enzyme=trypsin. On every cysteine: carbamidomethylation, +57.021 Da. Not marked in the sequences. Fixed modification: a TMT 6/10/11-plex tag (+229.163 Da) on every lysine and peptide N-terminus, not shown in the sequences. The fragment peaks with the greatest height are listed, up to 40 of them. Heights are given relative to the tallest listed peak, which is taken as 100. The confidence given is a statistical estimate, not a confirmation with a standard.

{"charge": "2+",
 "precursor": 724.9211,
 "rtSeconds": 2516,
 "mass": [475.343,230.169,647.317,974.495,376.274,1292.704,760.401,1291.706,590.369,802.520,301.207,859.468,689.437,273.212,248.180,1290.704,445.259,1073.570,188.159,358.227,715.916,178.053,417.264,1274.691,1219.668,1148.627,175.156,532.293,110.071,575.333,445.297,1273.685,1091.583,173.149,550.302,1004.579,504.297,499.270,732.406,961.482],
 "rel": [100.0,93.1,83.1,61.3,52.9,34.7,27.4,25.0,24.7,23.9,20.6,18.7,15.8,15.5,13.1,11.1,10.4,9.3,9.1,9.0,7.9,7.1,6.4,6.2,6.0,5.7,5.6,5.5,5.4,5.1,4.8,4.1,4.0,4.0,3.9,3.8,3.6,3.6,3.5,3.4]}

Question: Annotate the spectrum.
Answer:
cleaved tag	230.169
a1	273.212
b1	301.207
b2	358.227
y1	376.274
a3	417.264
b3	445.259
y2	475.343
a4	504.297
b4	532.293
y3	590.369
b5	647.317
y4	689.437
precursor-H2O²⁺	715.916
a6	732.406
b6	760.401
y5	802.520
b7	859.468
b8	974.495
y7	1004.579
b9	1073.570
y9	1148.627

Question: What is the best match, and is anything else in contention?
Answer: {"AGSSDIVDVK": 0.99}